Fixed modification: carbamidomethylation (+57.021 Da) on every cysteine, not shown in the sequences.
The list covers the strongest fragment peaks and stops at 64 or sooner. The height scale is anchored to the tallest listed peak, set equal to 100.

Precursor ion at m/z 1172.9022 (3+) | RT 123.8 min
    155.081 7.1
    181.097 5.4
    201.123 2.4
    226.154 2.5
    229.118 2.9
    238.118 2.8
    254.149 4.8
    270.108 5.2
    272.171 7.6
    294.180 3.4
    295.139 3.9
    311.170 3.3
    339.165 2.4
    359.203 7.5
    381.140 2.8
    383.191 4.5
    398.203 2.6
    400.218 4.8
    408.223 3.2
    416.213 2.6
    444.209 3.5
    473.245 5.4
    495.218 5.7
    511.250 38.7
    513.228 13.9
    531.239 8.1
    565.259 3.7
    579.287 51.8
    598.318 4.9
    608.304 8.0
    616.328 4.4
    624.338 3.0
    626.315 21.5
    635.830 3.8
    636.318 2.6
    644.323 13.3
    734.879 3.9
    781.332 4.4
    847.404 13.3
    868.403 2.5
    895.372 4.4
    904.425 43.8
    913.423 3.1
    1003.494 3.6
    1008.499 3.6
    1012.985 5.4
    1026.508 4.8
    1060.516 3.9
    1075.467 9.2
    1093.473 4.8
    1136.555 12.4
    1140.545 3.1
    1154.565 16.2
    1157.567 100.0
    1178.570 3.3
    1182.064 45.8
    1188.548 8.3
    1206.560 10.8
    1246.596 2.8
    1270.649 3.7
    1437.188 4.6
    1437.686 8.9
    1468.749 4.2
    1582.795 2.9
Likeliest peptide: DLTGGSLPGDLQPGPSPESEGGPTLPGVGPNYNSPR
Certainty: firm
Modifications: none
Mass error: +1.2 ppm
From protein: Sal-like protein 4 (SALL4, Q9UJQ4)
Protein positions: 497-532
Protein's organism: Homo sapiens
Neutral mass: 3515.685 Da
Residues whose order the peaks leave open: D1-L2, T3-G5, P8-D10, P13-S16, P17-E20, P23-T24, P30-Y32, P35-R36
Marked peaks: 1157.567 y11, 579.287 y11(2+), 1182.064 y24(2+), 904.425 y8, 511.250 internal PGDLQ, 626.315 b7-18, 1154.565 b12, 513.228 b6-18, 847.404 y7, 644.323 b7, 1136.555 b12-18, 1437.686 y29(2+) M+1, 531.239 b6, 608.304 internal PGDLQP, 272.171 y2, 359.203 y3, 155.081 internal PG, 1012.985 y20(2+), 473.245 y4, 270.108 internal PGD, 254.149 internal PGV, 1026.508 b11, 1437.188 y29(2+), 383.191 internal LPGD, 616.328 a7, 1468.749 y14, 1060.516 y10, 734.879 y14(2+), 635.830 y12(2+), 1270.649 y12, 565.259 internal PGPSPE, 1008.499 b11-18, 1003.494 y9, 444.209 b5, 311.170 internal PGVG, 408.223 internal PGVGP, 913.423 b10, 1140.545 y11-17, 229.118 b2, 1582.795 y16, 416.213 a5, 339.165 internal PGPS, 201.123 a2

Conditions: This sample is of Homo sapiens origin. Protease: trypsin. Precursor fragmentation: HCD.